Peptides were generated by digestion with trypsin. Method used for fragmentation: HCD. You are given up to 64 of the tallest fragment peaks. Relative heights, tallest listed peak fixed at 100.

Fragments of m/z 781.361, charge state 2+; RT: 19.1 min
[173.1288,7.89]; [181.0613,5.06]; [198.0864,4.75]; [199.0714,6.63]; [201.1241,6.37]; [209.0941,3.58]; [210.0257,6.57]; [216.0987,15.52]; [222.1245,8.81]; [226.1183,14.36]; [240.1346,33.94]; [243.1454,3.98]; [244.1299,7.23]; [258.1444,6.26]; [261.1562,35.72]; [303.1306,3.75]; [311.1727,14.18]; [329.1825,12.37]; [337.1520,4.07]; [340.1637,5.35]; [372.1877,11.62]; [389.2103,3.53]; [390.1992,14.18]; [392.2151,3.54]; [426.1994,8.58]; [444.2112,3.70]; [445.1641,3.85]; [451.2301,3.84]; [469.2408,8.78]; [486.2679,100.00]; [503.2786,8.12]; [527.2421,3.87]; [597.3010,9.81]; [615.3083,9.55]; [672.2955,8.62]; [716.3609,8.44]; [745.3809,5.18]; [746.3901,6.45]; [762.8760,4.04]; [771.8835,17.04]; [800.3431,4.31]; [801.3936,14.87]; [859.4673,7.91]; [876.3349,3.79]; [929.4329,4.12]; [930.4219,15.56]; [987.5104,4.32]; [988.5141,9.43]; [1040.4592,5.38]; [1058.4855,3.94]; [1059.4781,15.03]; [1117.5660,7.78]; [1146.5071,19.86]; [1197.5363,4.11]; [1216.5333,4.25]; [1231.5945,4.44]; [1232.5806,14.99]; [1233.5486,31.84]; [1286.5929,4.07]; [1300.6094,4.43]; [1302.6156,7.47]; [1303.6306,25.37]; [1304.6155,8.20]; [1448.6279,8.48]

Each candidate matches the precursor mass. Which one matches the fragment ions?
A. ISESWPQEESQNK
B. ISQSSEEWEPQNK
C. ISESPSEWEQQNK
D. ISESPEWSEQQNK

Selected: B, ISQSSEEWEPQNK. b and y ion matches: 4 for A, 12 for B, 4 for C and 4 for D.

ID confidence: 99%
What each peak is: 173.13: a2, 198.09: int SQ-H2O, 201.12: b2, 216.10: int SQ, 226.12: int PQ, 243.15: y2-H2O, 244.13: y2-NH3, 261.16: y2, 303.13: int SQS, 311.17: b3-H2O, 329.18: b3, 340.16: int PQN, 372.19: y3-NH3, 389.21: y3, 469.24: y4-NH3, 486.27: y4, 597.30: y5-H2O, 615.31: y5, 672.30: y11-H2O^2, 801.39: y6, 930.42: y7, 1059.48: y8, 1146.51: y9, 1233.55: y10, 1448.63: y12
Probable second peptide in the scan: EKADEELNQIENK/2 at m/z 780.38, with 258.14: b2, 390.20: y3, 444.21: b4, 745.38: y6, 987.51: y8, 1302.62: y11